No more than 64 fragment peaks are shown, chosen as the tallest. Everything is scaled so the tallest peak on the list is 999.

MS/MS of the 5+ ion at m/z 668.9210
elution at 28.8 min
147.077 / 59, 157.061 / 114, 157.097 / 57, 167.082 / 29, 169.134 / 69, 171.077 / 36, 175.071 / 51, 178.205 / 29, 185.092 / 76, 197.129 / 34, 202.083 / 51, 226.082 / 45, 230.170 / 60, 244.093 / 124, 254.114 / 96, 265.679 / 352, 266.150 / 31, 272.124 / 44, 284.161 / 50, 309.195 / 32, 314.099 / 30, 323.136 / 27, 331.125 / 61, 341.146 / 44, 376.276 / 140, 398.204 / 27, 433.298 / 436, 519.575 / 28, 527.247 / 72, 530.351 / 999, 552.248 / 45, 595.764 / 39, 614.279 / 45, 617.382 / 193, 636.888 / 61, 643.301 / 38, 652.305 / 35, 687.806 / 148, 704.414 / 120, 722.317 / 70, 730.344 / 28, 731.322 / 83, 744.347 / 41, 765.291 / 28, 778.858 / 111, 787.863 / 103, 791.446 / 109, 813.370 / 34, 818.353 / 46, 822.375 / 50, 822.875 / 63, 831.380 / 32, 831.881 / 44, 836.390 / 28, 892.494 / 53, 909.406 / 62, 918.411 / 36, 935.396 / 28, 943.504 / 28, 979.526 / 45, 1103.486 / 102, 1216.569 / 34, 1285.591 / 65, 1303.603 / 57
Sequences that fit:
1. SSSPSSPAAVNHHSSSDISPVSNESTSSSPGK[+229.1629] (fairly high)
PTMs: a TMT 6/10/11-plex tag on K32 | Calculated mass: 3339.5654 Da | Error: +1.0 ppm | Cleavages seen: 11 of 31 | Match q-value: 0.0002 | Source protein: Peroxisomal membrane protein PEX14 (Pex14, Q9R0A0) | Location: 247-278 | Species: Mus musculus | Precursor neutral mass: 3339.569 Da | Order not fixed by the main ion series: S3-D17, I18-S19, P20-E24
Identified fragments:
147.077,a2
157.061,b2-H2O
157.097,internal SP-CO
167.082,internal SP-H2O
169.134,internal PV-CO
175.071,b2
185.092,internal SP
197.129,internal PV
202.083,internal SN
230.170,cleaved tag
244.093,b3-H2O
254.114,internal SSP-H2O
265.679,y3 2+
266.150,internal SPV-H2O
272.124,internal SSP
284.161,internal SPV
309.195,y4 2+
331.125,internal SNE
341.146,b4-H2O
376.276,y1
398.204,internal PVSN
433.298,y2
527.247,internal PVSNE
530.351,y3
614.279,internal PVSNES
617.382,y4
704.414,y5
791.446,y6
818.353,b17 2+
892.494,y7
909.406,b19-H2O 2+
918.411,b19 2+
979.526,y8

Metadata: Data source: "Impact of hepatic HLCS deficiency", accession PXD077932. The biological source of the sample is Mus musculus. Conditions of this sample: run type: fraction series; material: liver; genotype: Hlcs floxed; time: 24 h fasted; tmt mix: eGFP-injected control and iCre-injected Hlcs liver knockout; fraction: 5. The sample was digested using trypsin. Spectra were recorded on Orbitrap Fusion Lumos using HCD fragmentation.